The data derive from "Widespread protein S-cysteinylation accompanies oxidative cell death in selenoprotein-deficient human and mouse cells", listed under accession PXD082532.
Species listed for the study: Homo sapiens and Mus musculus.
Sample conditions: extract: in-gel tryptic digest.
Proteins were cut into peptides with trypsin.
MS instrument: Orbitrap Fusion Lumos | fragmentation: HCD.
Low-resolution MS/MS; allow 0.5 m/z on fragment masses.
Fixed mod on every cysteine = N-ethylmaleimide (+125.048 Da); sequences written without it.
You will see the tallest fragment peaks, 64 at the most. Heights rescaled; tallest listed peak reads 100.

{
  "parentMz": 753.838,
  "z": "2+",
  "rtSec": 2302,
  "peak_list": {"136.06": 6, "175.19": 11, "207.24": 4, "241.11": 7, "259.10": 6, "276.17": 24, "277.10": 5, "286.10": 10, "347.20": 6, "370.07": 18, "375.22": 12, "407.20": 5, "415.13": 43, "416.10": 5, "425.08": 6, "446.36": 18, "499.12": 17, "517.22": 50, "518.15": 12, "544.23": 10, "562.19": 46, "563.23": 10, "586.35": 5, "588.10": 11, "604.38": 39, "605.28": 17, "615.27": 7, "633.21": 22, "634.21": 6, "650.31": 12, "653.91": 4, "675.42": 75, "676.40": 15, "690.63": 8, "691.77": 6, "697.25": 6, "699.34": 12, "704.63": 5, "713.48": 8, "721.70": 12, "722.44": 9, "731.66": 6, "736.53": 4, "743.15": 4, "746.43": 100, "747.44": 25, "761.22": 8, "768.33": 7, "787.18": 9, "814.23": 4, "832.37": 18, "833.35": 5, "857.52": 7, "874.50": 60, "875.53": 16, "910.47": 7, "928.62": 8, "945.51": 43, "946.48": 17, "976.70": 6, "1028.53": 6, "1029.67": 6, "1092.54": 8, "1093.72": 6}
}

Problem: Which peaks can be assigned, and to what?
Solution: 175.19 y1 +R; 276.17 y2 +T; 375.22 y3 +V; 446.36 y4 +A; 517.22 y5 +A; 604.38 y6 +S; 675.42 y7 +A; 746.43 y8 +A; 874.50 y9 +Q; 945.51 y10 +A; 1092.54 y11 +M(ox); 286.10 b2 +CG; 415.13 b3 +E; 562.19 b4 +M(ox); 633.21 b5 +A; 761.22 b6 +Q; 832.37 b7 +A; 259.10 y2-NH3; 586.35 y6-H2O; 857.52 y9-NH3; 544.23 b4-H2O; 615.27 b5-H2O; 743.15 b6-H2O; 814.23 b7-H2O; 416.10 b3 13C; 518.15 y5 13C; 563.23 b4 13C; 605.28 y6 13C; 634.21 b5 13C; 676.40 y7 13C; 747.44 y8 13C; 833.35 b7 13C; 875.53 y9 13C; 946.48 y10 13C; 1093.72 y11 13C

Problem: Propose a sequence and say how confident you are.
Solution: CGEM(ox)AQAASAAVTR
Posterior probability: 0.99

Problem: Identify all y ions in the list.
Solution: y1, y2, y3, y4, y5, y6, y7, y8, y9, y10 and y11.

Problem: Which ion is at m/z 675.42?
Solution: You are looking at y7 at m/z 675.42, which corresponds to the last 7 residues (ASAAVTR), charge 1+.